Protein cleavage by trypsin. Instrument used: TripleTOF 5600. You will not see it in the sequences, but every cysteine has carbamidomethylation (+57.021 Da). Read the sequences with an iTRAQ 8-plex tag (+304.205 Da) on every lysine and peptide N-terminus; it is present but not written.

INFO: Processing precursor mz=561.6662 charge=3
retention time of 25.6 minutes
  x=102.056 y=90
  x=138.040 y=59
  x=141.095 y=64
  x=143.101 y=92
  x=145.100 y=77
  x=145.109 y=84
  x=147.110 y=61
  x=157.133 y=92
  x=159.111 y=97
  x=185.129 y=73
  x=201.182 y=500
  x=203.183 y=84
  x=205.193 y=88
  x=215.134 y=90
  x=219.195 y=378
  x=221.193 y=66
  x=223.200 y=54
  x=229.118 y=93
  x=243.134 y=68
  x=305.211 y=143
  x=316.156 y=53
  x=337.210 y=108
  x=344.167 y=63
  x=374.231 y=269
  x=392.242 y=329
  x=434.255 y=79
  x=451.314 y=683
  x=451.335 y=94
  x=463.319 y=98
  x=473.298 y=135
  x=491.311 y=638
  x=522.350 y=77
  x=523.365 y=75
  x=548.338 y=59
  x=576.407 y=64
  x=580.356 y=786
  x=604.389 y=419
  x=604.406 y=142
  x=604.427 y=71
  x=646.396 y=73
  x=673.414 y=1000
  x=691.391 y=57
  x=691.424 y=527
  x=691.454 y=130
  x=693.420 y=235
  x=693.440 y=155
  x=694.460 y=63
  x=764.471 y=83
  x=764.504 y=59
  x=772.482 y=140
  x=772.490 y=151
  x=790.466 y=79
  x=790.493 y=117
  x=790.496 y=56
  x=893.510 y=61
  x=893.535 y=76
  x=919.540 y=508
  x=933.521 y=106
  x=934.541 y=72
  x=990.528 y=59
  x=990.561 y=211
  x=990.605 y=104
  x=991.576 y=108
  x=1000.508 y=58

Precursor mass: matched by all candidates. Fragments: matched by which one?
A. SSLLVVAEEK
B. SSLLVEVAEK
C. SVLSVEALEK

Selected: C, SVLSVEALEK.

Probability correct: 99%
Peak identities:
imm. E	102.056
internal-AL-CO	157.133
internal-AL	185.129
internal-LE-CO	215.134
internal-VE	229.118
internal-LE	243.134
whole tag	305.211
y4-NH3 2+	374.231
b1	392.242
y1	451.314
a2	463.319
b2-H2O	473.298
b2	491.311
a3	576.407
y2	580.356
b3	604.389
y9 2+	646.396
b4-H2O	673.414
b4	691.424
y3	693.440
y4	764.471
b5-H2O	772.490
b5	790.496
y5	893.535
b6	919.540
b7	990.561
b7 iso1	991.576